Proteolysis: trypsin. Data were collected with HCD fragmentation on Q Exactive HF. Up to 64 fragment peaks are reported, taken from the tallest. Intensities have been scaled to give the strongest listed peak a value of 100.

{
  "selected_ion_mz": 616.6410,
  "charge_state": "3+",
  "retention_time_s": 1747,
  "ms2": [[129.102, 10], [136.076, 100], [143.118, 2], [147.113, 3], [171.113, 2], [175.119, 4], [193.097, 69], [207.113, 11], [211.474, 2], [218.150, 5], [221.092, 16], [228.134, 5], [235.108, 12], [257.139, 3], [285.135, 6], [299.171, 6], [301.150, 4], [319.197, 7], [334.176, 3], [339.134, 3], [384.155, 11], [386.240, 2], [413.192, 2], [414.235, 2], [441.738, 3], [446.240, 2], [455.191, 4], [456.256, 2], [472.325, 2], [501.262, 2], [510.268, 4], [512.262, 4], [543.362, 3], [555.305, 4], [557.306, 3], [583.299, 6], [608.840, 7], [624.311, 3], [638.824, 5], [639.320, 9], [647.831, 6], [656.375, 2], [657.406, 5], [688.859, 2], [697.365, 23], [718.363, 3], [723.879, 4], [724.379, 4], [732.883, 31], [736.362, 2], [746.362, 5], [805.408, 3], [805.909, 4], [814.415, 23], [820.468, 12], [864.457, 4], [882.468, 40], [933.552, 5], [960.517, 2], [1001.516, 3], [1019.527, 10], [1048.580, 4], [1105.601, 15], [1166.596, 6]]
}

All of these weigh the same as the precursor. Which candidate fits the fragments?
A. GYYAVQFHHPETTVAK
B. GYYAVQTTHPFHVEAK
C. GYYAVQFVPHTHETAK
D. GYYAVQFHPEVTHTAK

Selected: D, GYYAVQFHPEVTHTAK.

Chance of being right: 99%
Peak labels: 129.102 y1-H2O, 136.076 imm(Y), 143.118 internal AV-CO, 147.113 y1, 171.113 internal AV, 193.097 a2, 207.113 internal YA-CO, 218.150 y2, 221.092 b2, 228.134 internal VQ, 235.108 internal YA, 257.139 internal FH-CO, 285.135 internal FH, 299.171 internal AVQ, 319.197 y3, 334.176 internal YAV, 384.155 b3, 413.192 internal QFH, 441.738 y8²⁺, 446.240 internal AVQF, 455.191 b4, 456.256 y4, 501.262 y9-H2O²⁺, 510.268 y9²⁺, 512.262 internal VQFH, 557.306 y5, 638.824 y11-H2O²⁺, 639.320 y11-NH3²⁺, 647.831 y11²⁺, 656.375 y6, 697.365 y12²⁺, 723.879 y13-H2O²⁺, 724.379 y13-H2O²⁺ 13C, 732.883 y13²⁺, 805.408 y14-H2O²⁺, 805.909 y14-NH3²⁺, 814.415 y14²⁺, 864.457 y8-H2O, 882.468 y8, 1001.516 y9-H2O, 1019.527 y9, 1166.596 y10
Probably mixed in: KGDIYNAVVVR (2+, m/z 617.35): 175.119 y1, 301.150 b3, 414.235 b4, 472.325 y4, 543.362 y5, 657.406 y6, 820.468 y7, 933.552 y8, 960.517 b9, 1048.580 y9, 1105.601 y10